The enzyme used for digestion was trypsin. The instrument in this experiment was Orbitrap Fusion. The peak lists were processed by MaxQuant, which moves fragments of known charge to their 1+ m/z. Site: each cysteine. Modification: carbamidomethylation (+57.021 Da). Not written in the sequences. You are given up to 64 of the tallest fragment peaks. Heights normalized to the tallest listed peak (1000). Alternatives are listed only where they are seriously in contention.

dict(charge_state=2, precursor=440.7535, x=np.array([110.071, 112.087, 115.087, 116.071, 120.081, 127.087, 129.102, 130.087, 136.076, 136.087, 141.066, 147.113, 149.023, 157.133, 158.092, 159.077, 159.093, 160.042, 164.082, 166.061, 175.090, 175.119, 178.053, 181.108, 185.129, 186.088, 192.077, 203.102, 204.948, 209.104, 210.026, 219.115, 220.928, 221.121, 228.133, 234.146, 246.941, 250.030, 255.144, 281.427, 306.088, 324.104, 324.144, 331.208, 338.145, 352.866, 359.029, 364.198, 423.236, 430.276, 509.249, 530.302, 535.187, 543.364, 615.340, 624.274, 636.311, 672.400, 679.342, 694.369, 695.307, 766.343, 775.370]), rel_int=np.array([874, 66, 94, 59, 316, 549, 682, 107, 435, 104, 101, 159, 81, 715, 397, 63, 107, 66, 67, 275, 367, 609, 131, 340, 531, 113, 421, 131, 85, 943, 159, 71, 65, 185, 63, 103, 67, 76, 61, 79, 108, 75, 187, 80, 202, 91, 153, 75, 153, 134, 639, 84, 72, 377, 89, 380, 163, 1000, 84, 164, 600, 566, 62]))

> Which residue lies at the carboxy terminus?
Arginine (R)

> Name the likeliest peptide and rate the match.
AHEIVVGR (98%)

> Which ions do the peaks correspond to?
y1 175.119 | y3 331.208 | y4 430.276 | y5 543.364 | y6 672.400 | b2 209.104 | b3 338.145 | y1-NH3 158.092 | a2 181.108 | imm. H 110.071 | imm. R-NH3 112.087